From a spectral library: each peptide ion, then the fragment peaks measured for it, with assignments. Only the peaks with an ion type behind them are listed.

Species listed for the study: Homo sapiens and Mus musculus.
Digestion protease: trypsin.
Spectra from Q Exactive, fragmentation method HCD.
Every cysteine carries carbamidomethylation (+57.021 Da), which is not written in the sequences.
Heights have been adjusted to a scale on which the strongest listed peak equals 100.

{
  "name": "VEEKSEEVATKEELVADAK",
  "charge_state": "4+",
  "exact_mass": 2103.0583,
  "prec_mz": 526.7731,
  "MZ": [147.1131, 200.1396, 201.1236, 218.1501, 229.1180, 333.1780, 346.1248, 404.2150, 501.7809, 503.2834, 552.3014, 573.2892, 587.8204, 616.3723, 702.3411, 744.8566, 745.4020, 801.4077, 809.9114, 810.4147, 813.3718, 831.3766, 856.4321, 874.4540, 1002.5458],
  "intensity": [38, 12, 58, 100, 23, 16, 12, 36, 15, 30, 11, 10, 24, 19, 10, 10, 22, 12, 19, 25, 10, 27, 9, 51, 15],
  "ion": ["y1", "y2-H2O", "a2", "y2", "b2", "y3", "int SEE", "y4", "y9^2", "y5", "y10^2", "b5", "y11^2", "y6", "b6", "b13^2", "y7", "b14^2", "y15^2", "y15^2 M+1", "b7-H2O", "b7", "y8-H2O", "y8", "y9"]
}
Estimated probability: 99%

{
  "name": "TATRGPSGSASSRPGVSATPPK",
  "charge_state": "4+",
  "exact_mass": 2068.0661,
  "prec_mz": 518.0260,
  "MZ": [145.0973, 147.1127, 155.0814, 171.1131, 173.0926, 244.1656, 341.1817, 341.2184, 592.3218, 627.8397, 632.9999, 633.3401, 656.6859, 657.0159, 671.3533, 728.3705, 769.8881, 778.8914, 814.4088],
  "intensity": [70, 40, 11, 11, 28, 32, 12, 98, 44, 34, 62, 100, 24, 43, 11, 28, 29, 57, 28],
  "ion": ["a2", "y1", "b2-H2O", "y3^2", "b2", "y2", "int PGVS", "y3", "y12^2", "y13^2", "y20^3", "y20^3 M+1", "y21^3", "y21^3 M+1", "b7", "b8", "b17-H2O^2", "b17^2", "b18^2"]
}
Estimated probability: 99%

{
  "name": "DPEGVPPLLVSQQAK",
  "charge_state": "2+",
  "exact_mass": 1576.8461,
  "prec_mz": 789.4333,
  "MZ": [129.1025, 130.0867, 147.1130, 185.0926, 185.1648, 187.0716, 195.0762, 197.1290, 199.1081, 201.1237, 213.0869, 213.1596, 227.1029, 284.1243, 324.1190, 342.1300, 381.1398, 383.1951, 399.1512, 470.2247, 492.2983, 498.2198, 520.3522, 540.8252, 561.3000, 660.3689, 773.4479, 983.5926, 1063.6185, 1080.6425, 1236.7297],
  "intensity": [15, 6, 8, 7, 4, 4, 4, 3, 4, 4, 15, 4, 9, 4, 4, 11, 8, 3, 44, 31, 3, 37, 6, 47, 8, 4, 4, 8, 3, 100, 3],
  "ion": ["y1-H2O", "y1-NH3", "y1", "a2", "int LV-CO", "int EG", "b2-H2O", "int VP", "int PE-CO", "y2-NH3", "b2", "int LV", "int PE", "int PEG", "b3-H2O", "b3", "b4-H2O", "int PEGV", "b4", "a5", "y9^2", "b5", "int PPLLV", "y10^2", "y5", "y6", "y7", "y9", "y10-NH3", "y10", "y12"]
}
Estimated probability: 99%

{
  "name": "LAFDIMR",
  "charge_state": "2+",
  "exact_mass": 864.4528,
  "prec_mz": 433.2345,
  "MZ": [86.0972, 88.0399, 104.0534, 112.0874, 120.0812, 157.1338, 175.1193, 185.1287, 263.1033, 289.1329, 306.1595, 419.2439, 534.2703, 681.3380, 752.3788],
  "intensity": [100, 1, 3, 1, 40, 22, 14, 11, 1, 1, 1, 10, 9, 17, 10],
  "ion": ["imm. L/I", "imm. D", "imm. M", "imm. R-NH3", "imm. F", "a2", "y1", "b2", "int FD", "y2-NH3", "y2", "y3", "y4", "y5", "y6"]
}
Estimated probability: 99%

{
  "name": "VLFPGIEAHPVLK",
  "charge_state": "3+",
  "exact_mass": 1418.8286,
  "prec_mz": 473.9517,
  "MZ": [102.0557, 110.0717, 120.0811, 127.0869, 129.1025, 130.0865, 143.1175, 147.1129, 155.0817, 169.1337, 171.1129, 185.1650, 197.1292, 213.1598, 217.1340, 233.1651, 243.1348, 245.1287, 260.1970, 261.1588, 268.1654, 302.1501, 310.2112, 354.2105, 456.3168, 468.2453, 482.2889, 530.8121, 593.3781, 604.3472, 605.3025, 664.4148, 793.4598, 906.5396, 963.5610],
  "intensity": [10, 20, 100, 6, 44, 19, 11, 30, 25, 6, 6, 77, 10, 50, 10, 13, 5, 7, 31, 8, 7, 7, 3, 8, 17, 6, 8, 63, 5, 10, 15, 12, 18, 6, 22],
  "ion": ["imm. E", "imm. H", "imm. F", "int PG-CO", "y1-H2O", "y1-NH3", "int GI-CO", "y1", "int PG", "int PV-CO", "int GI", "a2", "int PV", "b2", "int FP-CO", "int LF-CO", "int IE", "int FP", "y2", "int LF", "int PGI", "int FPG", "int PVL", "y10^3", "y4", "int PGIEA", "y9^2", "y10^2", "y5", "y11^2", "int PGIEAH", "y6", "y7", "y8", "y9"]
}
Estimated probability: 99%